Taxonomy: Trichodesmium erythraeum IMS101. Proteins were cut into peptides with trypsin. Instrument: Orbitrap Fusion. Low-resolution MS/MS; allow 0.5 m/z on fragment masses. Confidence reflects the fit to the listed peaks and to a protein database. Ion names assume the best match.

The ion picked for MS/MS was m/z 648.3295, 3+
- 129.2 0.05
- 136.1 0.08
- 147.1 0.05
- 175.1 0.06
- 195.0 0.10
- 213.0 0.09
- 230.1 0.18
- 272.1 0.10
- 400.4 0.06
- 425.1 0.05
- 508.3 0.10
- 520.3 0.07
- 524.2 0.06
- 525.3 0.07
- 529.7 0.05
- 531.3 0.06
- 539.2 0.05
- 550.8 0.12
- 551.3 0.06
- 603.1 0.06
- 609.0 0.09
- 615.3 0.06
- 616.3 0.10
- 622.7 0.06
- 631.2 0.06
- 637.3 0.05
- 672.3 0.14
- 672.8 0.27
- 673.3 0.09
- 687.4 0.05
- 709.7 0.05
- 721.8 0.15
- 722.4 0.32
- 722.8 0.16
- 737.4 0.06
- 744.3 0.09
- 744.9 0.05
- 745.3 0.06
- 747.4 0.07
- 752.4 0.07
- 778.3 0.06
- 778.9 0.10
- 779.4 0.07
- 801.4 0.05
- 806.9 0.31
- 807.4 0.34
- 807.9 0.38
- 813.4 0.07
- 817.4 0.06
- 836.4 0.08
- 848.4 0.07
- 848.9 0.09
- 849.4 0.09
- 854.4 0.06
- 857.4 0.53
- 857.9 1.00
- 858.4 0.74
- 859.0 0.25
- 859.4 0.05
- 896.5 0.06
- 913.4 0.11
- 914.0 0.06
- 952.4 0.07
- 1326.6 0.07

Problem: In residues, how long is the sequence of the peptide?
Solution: 17 residues long.

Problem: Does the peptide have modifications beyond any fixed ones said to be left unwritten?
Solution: None.

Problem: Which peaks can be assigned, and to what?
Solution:
175.1,y1
272.1,y2
525.3,y4
550.8,y9(2+)
615.3,y10(2+)
672.8,y11(2+)
722.4,y12(2+)
778.9,y13(2+)
807.4,y14(2+)
857.9,y15(2+)
230.1,b2
531.3,b10(2+)
836.4,b15(2+)
508.3,y4-NH3
737.4,y6-NH3
1326.6,y11-NH3
213.0,b2-NH3
609.0,y16-H2O(3+) or y16-NH3(3+)
848.9,y15-H2O(2+) or y15-NH3(2+)

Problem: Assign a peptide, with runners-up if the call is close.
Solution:
- TQTGLVNEMSQTQPRPR | secure, 99%

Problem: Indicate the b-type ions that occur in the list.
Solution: b2, b10 and b15.

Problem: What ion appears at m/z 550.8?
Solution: m/z 550.8 is y9(2+): the last 9 residues (MSQTQPRPR), charge 2+.

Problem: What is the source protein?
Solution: Cell division protein SepF (sepF, Q10V94), residues 176 to 192.